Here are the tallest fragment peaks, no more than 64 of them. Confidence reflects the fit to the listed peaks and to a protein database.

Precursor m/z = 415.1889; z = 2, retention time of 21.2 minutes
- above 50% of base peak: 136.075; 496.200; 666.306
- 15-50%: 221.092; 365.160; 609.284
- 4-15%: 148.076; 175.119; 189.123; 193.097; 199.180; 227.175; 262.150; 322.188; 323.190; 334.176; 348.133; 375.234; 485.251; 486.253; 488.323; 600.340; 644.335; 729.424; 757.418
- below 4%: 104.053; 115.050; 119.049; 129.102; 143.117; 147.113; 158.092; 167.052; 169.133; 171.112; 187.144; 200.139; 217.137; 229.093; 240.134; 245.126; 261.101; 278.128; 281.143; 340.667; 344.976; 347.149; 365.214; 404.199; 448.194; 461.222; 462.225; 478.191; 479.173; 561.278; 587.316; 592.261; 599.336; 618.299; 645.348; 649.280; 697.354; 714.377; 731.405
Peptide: YGLMSCR (confidence 99%)
PTMs: none
Formula: C34H56N10O10S2
Precursor error: +1.2 ppm
Intensity explained: 70%
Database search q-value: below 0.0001
From protein: exo-alpha-sialidase (Amuc_1835, B2UN42)
Location: 37-43
Protein's organism: Akkermansia muciniphila
Precursor neutral mass: 828.363 Da
Annotation: 104.053 is imm M, 136.075 is imm Y, 143.117 is internal GL-28, 158.092 is y1-17, 171.112 is internal GL, 175.119 is y1, 193.097 is a2, 221.092 is b2, 261.101 is y2-17, 278.128 is y2, 334.176 is b3, 347.149 is y3-18, 348.133 is y3-17, 365.160 is y3, 478.191 is y4-18, 479.173 is y4-17, 496.200 is y4, 592.261 is y5-17, 609.284 is y5, 649.280 is y6-17, 666.306 is y6
Looks chimeric with: TLRTDGIIISR, 3+, precursor 415.58. Ions: 262.150 is y2, 375.234 is y3, 587.316 is b5, 644.335 is b6, 757.418 is b7

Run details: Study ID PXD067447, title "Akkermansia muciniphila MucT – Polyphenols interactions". The specimen is from Akkermansia muciniphila ATCC BAA-835. Sample details: strain: MucT (ATCC BAA-835); material: cells; medium: basal medium; treatment: vehicle control; time: 21 h. The proteins were cleaved with trypsin. Tandem mass spectra were obtained on Orbitrap Exploris 480 by means of HCD fragmentation.